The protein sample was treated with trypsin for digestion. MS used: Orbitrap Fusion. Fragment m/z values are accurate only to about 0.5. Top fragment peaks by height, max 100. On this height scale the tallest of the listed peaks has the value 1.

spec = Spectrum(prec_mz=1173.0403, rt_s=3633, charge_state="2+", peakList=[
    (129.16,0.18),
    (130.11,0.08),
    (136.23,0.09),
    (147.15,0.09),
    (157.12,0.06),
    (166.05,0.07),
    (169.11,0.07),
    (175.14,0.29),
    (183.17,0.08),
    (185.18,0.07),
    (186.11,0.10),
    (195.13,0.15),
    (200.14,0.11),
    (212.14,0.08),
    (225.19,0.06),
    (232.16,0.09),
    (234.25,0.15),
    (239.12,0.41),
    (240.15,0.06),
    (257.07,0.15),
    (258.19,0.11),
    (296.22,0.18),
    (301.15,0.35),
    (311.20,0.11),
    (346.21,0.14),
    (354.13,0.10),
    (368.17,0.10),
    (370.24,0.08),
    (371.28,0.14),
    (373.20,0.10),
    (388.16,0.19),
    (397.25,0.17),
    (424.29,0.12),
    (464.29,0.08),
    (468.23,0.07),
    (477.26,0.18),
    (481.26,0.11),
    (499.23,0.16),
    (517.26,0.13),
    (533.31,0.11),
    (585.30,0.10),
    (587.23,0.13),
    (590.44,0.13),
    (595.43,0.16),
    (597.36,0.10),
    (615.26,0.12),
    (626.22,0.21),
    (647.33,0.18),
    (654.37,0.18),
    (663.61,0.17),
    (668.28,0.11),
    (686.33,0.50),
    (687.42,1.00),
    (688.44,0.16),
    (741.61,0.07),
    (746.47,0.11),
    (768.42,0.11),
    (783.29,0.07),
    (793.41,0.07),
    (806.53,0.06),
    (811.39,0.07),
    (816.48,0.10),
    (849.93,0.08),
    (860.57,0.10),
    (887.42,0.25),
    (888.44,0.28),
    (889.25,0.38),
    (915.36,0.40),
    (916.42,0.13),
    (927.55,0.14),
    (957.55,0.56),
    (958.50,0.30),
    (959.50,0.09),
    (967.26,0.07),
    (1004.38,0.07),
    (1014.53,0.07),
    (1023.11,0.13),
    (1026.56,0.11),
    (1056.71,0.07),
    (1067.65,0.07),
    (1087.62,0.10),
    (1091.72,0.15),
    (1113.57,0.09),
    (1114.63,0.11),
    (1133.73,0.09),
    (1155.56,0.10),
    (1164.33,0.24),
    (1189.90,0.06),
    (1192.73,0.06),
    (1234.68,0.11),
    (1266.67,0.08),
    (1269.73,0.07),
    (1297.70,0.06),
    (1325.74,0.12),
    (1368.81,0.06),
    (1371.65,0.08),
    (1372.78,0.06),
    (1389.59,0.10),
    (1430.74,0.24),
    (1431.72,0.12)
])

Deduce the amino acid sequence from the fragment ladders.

For precursor m/z 1173.0403 and charge 2+: neutral mass 2344.066 Da.

Series: y; read from: C-terminus; start: water plus a proton (19.018):
y1 175.14: +156.12 = R
y2 232.16: +57.02 = G
y ion 533.31: +301.15 = possibly D + W (order not shown)
y ion 590.44: +57.13 = G
y ion 687.42: +96.98 = P
y ion 816.48: +129.06 = E
y ion 887.42: +70.94 = A
y ion 958.50: +71.08 = A
y ion 1087.62: +129.12 = E
y ion 1234.68: +147.06 = F
y ion 1430.74: +196.06 = possibly P + V (order not shown)
Intact peptide (MH+) less the final y ion: 914.33 = residues left unassigned

We read the b series from the N-terminus, starting from a proton (1.007):
b2 301.15: +300.14 = possibly H + Y, or N + W (order not shown)
b3 388.16: +87.01 = S
b4 517.26: +129.10 = E
b5 654.37: +137.11 = H
b ion 768.42: +114.05 = tentatively N, or G + G
b ion 915.36: +146.94 = F

Sequence with mass gaps: (300.14 Da)SEH(114.05 Da)F(196.06 Da)FEAAEPG(301.15 Da)GR.

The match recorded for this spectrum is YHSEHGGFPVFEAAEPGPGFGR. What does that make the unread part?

300.14 Da is YH, whose residues add up to 300.122.
114.05 Da is GG, whose residues add up to 114.043.
196.06 Da is PV, whose residues add up to 196.121.
301.15 Da is PGF, whose residues add up to 301.143.
Calculated mass 2344.066 Da; observed 2344.066 Da.

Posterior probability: 0.99
Fragment annotation: [(157.12, "y(1)-H2O"), (175.14, "y(1)"), (232.16, "y(2)"), (301.15, "b(2)"), (370.24, "b(3)-H2O"), (388.16, "b(3)"), (499.23, "b(4)-H2O"), (517.26, "b(4)"), (533.31, "y(5)"), (590.44, "y(6)"), (626.22, "a(5)"), (654.37, "b(5)"), (687.42, "y(7)"), (688.44, "y(7) isotope"), (768.42, "b(7)"), (816.48, "y(8)"), (887.42, "y(9)"), (915.36, "b(8)"), (916.42, "b(8) isotope"), (958.50, "y(10)"), (959.50, "y(10) isotope"), (1023.11, "y(20)^2+"), (1087.62, "y(11)"), (1091.72, "y(21)^2+"), (1164.33, "p-H2O^2+"), (1234.68, "y(12)"), (1430.74, "y(14)"), (1431.72, "y(14) isotope")]